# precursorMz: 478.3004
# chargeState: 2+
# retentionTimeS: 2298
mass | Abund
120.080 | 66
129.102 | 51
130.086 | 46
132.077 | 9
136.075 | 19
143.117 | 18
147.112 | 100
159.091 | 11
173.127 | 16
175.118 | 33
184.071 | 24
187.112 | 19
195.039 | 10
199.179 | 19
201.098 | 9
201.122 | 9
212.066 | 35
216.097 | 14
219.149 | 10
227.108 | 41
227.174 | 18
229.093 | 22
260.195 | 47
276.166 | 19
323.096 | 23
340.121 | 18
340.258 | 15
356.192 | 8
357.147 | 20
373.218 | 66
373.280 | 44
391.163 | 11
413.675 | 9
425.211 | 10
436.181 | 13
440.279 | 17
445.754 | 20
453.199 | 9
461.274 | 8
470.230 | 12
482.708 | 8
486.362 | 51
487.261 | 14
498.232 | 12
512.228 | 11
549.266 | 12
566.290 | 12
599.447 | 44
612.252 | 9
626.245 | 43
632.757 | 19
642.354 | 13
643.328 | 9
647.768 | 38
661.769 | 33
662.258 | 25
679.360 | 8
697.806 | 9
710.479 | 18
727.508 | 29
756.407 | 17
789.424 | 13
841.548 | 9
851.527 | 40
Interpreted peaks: 129.102 y1-H2O, 130.086 y1-NH3, 147.112 y1, 201.098 a2, 212.066 b2-NH3, 229.093 b2, 260.195 y2, 340.121 b3-NH3, 340.258 int. LLL, 356.192 int. NQL, 357.147 b3, 373.280 y3, 470.230 b4, 486.362 y4, 566.290 b5-NH3, 599.447 y5, 710.479 y6-NH3, 727.508 y6, 841.548 y7
ID: NNQLLLIK
P(correct): 0.99
Mods: none; Molecular formula: C43H78N12O12; Intensity explained: 40%; Taxon: Caenorhabditis elegans; Precursor neutral mass: 954.586 Da; Order not shown by the fragments: none

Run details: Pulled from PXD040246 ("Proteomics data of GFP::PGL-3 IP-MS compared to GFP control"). Derived from Caenorhabditis elegans. For digestion, trypsin was used. Acquired on Orbitrap Exploris 480 with HCD.